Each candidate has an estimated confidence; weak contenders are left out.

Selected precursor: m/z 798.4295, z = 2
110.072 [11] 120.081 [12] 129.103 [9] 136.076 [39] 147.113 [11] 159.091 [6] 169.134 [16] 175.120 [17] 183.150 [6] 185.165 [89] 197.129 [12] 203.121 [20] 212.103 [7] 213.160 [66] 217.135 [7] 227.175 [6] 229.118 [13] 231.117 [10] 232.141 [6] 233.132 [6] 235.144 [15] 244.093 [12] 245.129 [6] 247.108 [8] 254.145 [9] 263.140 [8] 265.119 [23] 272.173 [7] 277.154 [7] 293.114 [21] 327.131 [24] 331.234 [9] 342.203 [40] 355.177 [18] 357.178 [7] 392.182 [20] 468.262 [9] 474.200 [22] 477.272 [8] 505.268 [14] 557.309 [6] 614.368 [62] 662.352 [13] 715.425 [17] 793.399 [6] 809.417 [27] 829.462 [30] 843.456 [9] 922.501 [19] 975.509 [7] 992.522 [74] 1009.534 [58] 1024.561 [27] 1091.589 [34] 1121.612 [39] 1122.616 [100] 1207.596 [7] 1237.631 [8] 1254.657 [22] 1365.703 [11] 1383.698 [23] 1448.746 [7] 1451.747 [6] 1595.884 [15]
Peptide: LVEYVYNTPWALK
Posterior probability: 0.99
Modifications: none; Elemental formula: C78H114N16O20; Calculated monoisotopic mass: 1594.8395 Da; Mass error: +3.1 ppm; Explained intensity: 52%; Bonds covered: 8 of 12; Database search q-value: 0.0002; Protein: asparagine synthase (glutamine-hydrolyzing) (asnO5, A0ABY3ZD70); Neutral mass: 1594.844 Da; Stretches of unproven order: L1-V2, N7-T8, P9-W10, A11-L12
Ions assigned:
110.072 [11](?) 120.081 [12](?) 129.103 [9](y1-H2O) 136.076 [39](immonium Y) 147.113 [11](y1) 159.091 [6](immonium W) 169.134 [16](?) 175.120 [17](?) 183.150 [6](?) 185.165 [89](a2) 197.129 [12](?) 203.121 [20](?) 212.103 [7](?) 213.160 [66](b2) 217.135 [7](?) 227.175 [6](?) 229.118 [13](internal-VE) 231.117 [10](?) 232.141 [6](?) 233.132 [6](?) 235.144 [15](internal-YV-CO) 244.093 [12](?) 245.129 [6](?) 247.108 [8](?) 254.145 [9](?) 263.140 [8](internal-YV) 265.119 [23](internal-EY-CO) 272.173 [7](?) 277.154 [7](?) 293.114 [21](internal-EY) 327.131 [24](?) 331.234 [9](y3) 342.203 [40](b3) 355.177 [18](internal-PWA) 357.178 [7](?) 392.182 [20](internal-VEY) 468.262 [9](internal-PWAL) 474.200 [22](?) 477.272 [8](a4) 505.268 [14](b4) 557.309 [6](?) 614.368 [62](y5) 662.352 [13](?) 715.425 [17](?) 793.399 [6](?) 809.417 [27](?) 829.462 [30](y7) 843.456 [9](?) 922.501 [19](?) 975.509 [7](?) 992.522 [74](y8) 1009.534 [58](?) 1024.561 [27](?) 1091.589 [34](y9) 1121.612 [39](?) 1122.616 [100](?) 1207.596 [7](?) 1237.631 [8](y10-NH3) 1254.657 [22](y10) 1365.703 [11](?) 1383.698 [23](y11) 1448.746 [7](?) 1451.747 [6](?) 1595.884 [15](?)

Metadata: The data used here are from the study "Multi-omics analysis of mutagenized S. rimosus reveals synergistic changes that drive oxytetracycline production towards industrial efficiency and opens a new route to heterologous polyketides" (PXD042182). In terms of species, the sample is from Streptomyces rimosus subsp. rimosus. Sample conditions: material: cells. Protease used: trypsin. The mass spectrometer was Q Exactive HF. Charge deconvolution was applied to those fragments whose charge was readable.